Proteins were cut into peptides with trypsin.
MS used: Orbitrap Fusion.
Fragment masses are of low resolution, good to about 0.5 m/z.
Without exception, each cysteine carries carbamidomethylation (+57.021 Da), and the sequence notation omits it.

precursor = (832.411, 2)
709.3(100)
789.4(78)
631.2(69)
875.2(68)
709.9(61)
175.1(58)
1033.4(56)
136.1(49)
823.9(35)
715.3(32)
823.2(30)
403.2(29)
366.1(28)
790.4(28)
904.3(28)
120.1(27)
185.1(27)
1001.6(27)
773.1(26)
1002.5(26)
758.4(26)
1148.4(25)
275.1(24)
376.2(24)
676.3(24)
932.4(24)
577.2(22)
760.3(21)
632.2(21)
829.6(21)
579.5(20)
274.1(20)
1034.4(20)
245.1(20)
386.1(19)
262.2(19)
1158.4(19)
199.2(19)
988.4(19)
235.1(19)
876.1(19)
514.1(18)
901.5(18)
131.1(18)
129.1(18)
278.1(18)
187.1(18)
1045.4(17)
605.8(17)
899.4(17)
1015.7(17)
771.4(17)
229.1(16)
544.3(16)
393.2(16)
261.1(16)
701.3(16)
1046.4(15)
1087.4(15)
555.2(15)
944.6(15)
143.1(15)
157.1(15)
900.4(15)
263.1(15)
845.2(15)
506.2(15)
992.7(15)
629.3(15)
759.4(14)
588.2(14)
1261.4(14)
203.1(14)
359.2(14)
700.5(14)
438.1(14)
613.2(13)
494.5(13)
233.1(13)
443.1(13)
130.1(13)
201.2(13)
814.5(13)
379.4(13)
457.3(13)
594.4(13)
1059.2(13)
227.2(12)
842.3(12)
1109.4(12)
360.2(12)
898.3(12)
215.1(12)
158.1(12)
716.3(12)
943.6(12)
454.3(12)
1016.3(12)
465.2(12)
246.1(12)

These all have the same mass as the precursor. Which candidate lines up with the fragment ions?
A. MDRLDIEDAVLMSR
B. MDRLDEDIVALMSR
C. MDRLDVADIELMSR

B. Match counts for b and y ions: 17 for A, 23 for B and 12 for C.

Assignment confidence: almost certain
Ion assignments: 175.1 [y1], 262.2 [y2], 393.2 [y3], 506.2 [y4], 577.2 [y5], 676.3 [y6], 789.4 [y7], 904.3 [y8], 1033.4 [y9], 1148.4 [y10], 1261.4 [y11], 709.3 [y12^2+], 403.2 [b3], 631.2 [b5], 760.3 [b6], 875.2 [b7], 988.4 [b8], 1087.4 [b9], 1158.4 [b10], 771.4 [y7-H2O], 613.2 [b5-H2O], 386.1 [b3-NH3 or y7-H2O^2+], 632.2 [b5 isotope], 790.4 [y7 isotope], 876.1 [b7 isotope], 1034.4 [y9 isotope]